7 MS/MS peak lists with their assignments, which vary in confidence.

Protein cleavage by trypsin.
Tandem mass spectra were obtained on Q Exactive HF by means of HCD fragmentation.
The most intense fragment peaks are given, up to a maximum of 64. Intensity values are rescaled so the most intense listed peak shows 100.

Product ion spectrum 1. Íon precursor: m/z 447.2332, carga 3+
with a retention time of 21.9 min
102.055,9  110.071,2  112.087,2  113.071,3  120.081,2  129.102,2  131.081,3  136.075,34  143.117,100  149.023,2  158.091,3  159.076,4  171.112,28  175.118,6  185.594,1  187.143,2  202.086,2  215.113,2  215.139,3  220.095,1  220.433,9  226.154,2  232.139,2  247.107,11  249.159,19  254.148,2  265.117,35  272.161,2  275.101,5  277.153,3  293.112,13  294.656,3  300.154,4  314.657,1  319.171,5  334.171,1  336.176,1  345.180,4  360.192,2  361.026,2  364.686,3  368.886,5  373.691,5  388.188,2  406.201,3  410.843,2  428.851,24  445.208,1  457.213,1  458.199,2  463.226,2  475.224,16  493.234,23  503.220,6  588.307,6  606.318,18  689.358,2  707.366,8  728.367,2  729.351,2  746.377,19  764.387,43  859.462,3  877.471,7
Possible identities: unknown
Observed mass: 1338.678 Da

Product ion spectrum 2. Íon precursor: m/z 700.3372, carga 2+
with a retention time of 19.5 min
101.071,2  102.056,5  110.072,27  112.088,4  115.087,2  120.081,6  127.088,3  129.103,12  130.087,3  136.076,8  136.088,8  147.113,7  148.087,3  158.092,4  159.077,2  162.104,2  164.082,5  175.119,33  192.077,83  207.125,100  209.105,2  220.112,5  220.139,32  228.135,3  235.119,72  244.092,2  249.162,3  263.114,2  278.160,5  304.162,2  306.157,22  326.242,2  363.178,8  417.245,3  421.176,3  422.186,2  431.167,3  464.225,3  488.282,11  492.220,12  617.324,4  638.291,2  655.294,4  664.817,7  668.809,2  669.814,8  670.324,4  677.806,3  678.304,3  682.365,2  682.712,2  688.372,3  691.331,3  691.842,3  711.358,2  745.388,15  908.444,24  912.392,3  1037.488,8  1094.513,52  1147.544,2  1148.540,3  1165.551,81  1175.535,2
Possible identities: no reliable match
Observed mass: 1398.660 Da

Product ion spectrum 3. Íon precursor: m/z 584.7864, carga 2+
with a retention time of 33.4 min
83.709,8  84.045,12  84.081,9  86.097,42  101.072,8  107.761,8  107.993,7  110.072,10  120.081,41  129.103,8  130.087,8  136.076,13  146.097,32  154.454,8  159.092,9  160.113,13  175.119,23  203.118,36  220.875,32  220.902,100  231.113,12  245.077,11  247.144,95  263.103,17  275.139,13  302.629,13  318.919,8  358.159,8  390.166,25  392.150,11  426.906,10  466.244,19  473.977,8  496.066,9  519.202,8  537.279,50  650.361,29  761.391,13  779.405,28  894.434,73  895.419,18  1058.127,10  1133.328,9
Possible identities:
- [+26.0157]-TFDEIASGFR | 80%
Observed mass: 1167.558 Da
What each peak is: 175.119 = y1 +R; 466.244 = y4 +SGF; 537.279 = y5 +A; 650.361 = y6 +I; 779.405 = y7 +E; 894.434 = y8 +D; 275.139 = b2 +[+26.0157]-TF; 390.166 = b3 +D; 761.391 = y7-H2O; 247.144 = a2; 245.077 = internal DE; 263.103 = internal FD; 358.159 = internal DEI; 84.045 = E-H2O immonium; 86.097 = L/I immonium; 120.081 = F immonium

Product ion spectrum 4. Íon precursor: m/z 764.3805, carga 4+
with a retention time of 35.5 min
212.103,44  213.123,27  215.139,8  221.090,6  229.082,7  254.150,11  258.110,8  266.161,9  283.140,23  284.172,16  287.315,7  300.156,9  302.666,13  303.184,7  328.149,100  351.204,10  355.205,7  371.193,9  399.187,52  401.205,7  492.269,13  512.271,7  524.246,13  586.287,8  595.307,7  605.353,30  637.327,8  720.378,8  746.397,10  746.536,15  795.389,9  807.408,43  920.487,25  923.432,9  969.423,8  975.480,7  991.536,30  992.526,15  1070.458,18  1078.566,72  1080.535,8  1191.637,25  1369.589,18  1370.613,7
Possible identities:
- [+42.0106]-VADALTNAVAHVDDM[+15.9949]PNALSALSDLHAHK | 85%
Calculated mass: 3053.4876 Da; Bond coverage: 15 of 28; Observed mass: 3053.493 Da
What each peak is: 284.172 = y2 +HK; 355.205 = y3 +A; 492.269 = y4 +H; 605.353 = y5 +L; 303.184 = y5^2; 720.378 = y6 +D; 807.408 = y7 +S; 920.487 = y8 +L; 991.536 = y9 +A; 1078.566 = y10 +S; 1191.637 = y11 +L; 975.480 = y18^2; 213.123 = b2 +[+42.0106]-VA; 328.149 = b3 +D; 399.187 = b4 +A; 512.271 = b5 +L; 266.161 = y2-H2O; 595.307 = b6-H2O; 923.432 = b18-H2O^2; 300.156 = a3; 371.193 = a4; 212.103 = internal PN; 215.139 = internal LT; 258.110 = internal ADA; 283.140 = internal PNA; 401.205 = internal DALT

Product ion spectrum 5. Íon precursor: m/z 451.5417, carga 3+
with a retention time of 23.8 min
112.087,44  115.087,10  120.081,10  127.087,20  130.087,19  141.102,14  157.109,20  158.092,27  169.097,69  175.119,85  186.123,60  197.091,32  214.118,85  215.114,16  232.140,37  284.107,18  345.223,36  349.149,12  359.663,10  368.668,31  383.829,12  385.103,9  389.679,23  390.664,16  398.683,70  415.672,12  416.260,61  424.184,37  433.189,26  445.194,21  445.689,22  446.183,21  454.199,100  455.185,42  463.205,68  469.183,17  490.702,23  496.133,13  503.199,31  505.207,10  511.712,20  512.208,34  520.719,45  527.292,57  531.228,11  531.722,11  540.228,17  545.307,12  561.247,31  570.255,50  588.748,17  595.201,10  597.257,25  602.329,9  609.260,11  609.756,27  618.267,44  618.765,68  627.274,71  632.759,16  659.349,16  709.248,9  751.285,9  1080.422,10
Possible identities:
- VNVDEVGGEALGR, carrying a calcium ion in place of two protons (+37.947 Da) at an undetermined site | 90%
Observed mass: 1351.603 Da
What each peak is: 175.119 = y1 +R; 232.140 = y2 +G; 345.223 = y3 +L; 416.260 = y4 +A; 545.307 = y5 +E; 602.329 = y6 +G; 659.349 = y7 +G; 463.205 = y9^2 +E[+37.9469]V; 520.719 = y10^2 +D; 570.255 = y11^2 +V; 627.274 = y12^2 +N; 214.118 = b2 +VN; 595.201 = b5 +VDE[+37.9469]; 751.285 = b7 +VG; 157.109 = y1-H2O; 158.092 = y1-NH3; 215.114 = y2-NH3; 527.292 = y5-H2O; 454.199 = y9-H2O^2; 511.712 = y10-H2O^2; 512.208 = y10-NH3^2; 561.247 = y11-H2O^2; 618.267 = y12-H2O^2; 618.765 = y12-NH3^2; 197.091 = b2-NH3; 186.123 = a2; 496.133 = internal NVDE[+37.9469]; 112.087 = R-NH3 immonium

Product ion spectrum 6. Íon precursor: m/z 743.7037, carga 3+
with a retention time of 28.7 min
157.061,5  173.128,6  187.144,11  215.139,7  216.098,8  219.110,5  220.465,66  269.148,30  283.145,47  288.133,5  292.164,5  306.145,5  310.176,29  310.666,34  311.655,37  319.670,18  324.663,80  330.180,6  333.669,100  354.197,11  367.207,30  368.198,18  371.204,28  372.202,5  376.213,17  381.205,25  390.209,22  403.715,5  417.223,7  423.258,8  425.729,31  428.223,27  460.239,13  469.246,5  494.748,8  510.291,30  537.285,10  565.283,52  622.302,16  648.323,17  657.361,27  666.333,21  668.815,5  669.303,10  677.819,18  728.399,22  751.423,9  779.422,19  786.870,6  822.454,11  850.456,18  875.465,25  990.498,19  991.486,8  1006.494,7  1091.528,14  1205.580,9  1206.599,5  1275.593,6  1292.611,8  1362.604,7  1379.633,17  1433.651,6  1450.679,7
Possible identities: none found
Observed mass: 2228.089 Da

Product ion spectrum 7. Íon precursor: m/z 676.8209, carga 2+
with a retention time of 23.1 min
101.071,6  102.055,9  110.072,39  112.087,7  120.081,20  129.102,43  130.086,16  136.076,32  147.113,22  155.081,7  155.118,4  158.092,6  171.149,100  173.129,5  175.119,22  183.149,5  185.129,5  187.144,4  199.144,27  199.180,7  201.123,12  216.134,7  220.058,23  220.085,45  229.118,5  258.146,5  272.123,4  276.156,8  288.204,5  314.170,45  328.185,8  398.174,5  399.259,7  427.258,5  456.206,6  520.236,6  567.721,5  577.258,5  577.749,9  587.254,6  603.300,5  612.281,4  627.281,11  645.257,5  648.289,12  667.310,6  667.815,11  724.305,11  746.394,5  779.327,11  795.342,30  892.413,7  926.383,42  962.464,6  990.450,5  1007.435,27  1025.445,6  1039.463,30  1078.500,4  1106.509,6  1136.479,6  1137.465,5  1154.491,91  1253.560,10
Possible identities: unknown
Observed mass: 1351.627 Da